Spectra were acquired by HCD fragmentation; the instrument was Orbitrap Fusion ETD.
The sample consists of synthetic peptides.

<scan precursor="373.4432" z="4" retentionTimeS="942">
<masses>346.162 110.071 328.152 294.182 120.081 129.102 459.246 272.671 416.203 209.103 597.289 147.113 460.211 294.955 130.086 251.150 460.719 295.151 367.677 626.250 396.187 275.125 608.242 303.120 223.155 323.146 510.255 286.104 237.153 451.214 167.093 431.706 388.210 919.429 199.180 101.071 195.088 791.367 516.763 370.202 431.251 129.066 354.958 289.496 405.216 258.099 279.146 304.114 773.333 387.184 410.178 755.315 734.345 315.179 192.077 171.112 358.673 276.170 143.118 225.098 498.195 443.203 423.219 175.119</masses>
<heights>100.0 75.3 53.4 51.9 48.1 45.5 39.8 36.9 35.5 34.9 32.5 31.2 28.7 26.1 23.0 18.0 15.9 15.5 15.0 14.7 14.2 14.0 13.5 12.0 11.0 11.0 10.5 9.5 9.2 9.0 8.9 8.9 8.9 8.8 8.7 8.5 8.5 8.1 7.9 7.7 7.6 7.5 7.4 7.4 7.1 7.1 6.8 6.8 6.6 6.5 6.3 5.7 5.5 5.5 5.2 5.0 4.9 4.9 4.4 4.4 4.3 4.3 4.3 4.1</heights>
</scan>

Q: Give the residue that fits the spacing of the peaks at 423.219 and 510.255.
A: It works out to 87.036, which fits serine (S) (residue mass 87.032).

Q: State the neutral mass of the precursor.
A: Using (m/z − 1.00728) × 4, the mass is 1489.744 Da.

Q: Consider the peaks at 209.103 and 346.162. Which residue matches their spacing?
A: Gap of 137.059 observed, consistent with residue mass 137.059 for histidine (H).

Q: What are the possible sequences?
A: AHHLIGAGHSSEFK, probability 99%

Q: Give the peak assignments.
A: 346.162 -> b_3+, 110.071 -> imm H, 328.152 -> b_3-H2O+, 294.182 -> y_2+, 120.081 -> imm F, 129.102 -> y_1-H2O+, 459.246 -> b_4+, 209.103 -> b_2+, 597.289 -> y_5+, 147.113 -> y_1+, 460.211 -> y_9++, 130.086 -> y_1-NH3+, 251.150 -> int. HL, 460.719 -> y_9++ iso1, 367.677 -> y_6++, 396.187 -> y_7++, 275.125 -> int. HH, 223.155 -> int. HL-CO, 323.146 -> int. GAGH, 510.255 -> y_4+, 286.104 -> int. SSE-H2O, 451.214 -> y_9-H2O++, 167.093 -> int. GH-CO, 431.706 -> y_8++, 388.210 -> int. HHL, 919.429 -> y_9+, 101.071 -> int. GA-CO, 195.088 -> int. GH, 791.367 -> y_7+, 516.763 -> y_10++, 370.202 -> b_8-H2O++, 431.251 -> a_4+, 129.066 -> int. GA, 405.216 -> y_3-H2O+, 304.114 -> int. SSE, 387.184 -> y_7-H2O++, 734.345 -> y_6+, 315.179 -> b_6++, 171.112 -> int. IG, 358.673 -> y_6-H2O++, 276.170 -> y_2-H2O+, 143.118 -> int. IG-CO, 225.098 -> int. HS, 423.219 -> y_3+

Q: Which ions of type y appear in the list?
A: y1, y2, y3, y4, y5, y6, y7, y8, y9 and y10.

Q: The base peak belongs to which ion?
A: m/z 346.162 is identified as b_3+, representing the first 3 residues (AHH), charge 1+.